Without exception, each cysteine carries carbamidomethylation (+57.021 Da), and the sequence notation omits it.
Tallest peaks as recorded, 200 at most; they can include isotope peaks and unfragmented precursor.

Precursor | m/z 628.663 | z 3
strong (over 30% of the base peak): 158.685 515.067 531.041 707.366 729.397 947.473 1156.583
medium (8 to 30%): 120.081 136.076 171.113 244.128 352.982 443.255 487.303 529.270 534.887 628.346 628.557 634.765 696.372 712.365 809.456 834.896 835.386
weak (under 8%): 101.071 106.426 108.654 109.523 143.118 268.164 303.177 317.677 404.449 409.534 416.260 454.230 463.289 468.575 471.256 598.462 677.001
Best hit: DKNIPAGLQSMNQALQR
Estimated confidence: 99%
Close rivals: nothing close
Modifications: none; Elemental formula: C78H134N26O26S; Calculated mass: 1882.9683 Da; Bonds covered: 9 of 16; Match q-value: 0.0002; Protein match: Rab-like protein 6 (RABL6, Q3YEC7); Residues: 18-34; Organism: Homo sapiens; Neutral mass: 1882.967 Da
Explained peaks: 101.07 is immonium Q, 244.13 is b2, 303.18 is y2, 416.26 is y3, 454.23 is b4-NH3, 471.26 is b4, 487.30 is y4, 529.27 is y9-H2O++, 696.37 is b7, 707.37 is y13++, 712.37 is y6-NH3, 729.40 is y6, 809.46 is b8, 947.47 is y8

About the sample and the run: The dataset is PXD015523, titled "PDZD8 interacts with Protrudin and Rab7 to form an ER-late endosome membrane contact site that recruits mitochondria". Sample source (organism): Homo sapiens. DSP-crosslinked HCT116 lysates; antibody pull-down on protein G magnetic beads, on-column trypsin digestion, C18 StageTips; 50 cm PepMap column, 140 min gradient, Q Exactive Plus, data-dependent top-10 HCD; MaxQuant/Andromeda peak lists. Sample details: strain: HCT116; material: cells; treatment: DSP crosslinking; extract: immunoprecipitation, on-bead tryptic digest. Proteolysis was carried out with trypsin. Data were collected on Q Exactive Plus. The peak lists were processed by MaxQuant, which moves fragments of known charge to their 1+ m/z.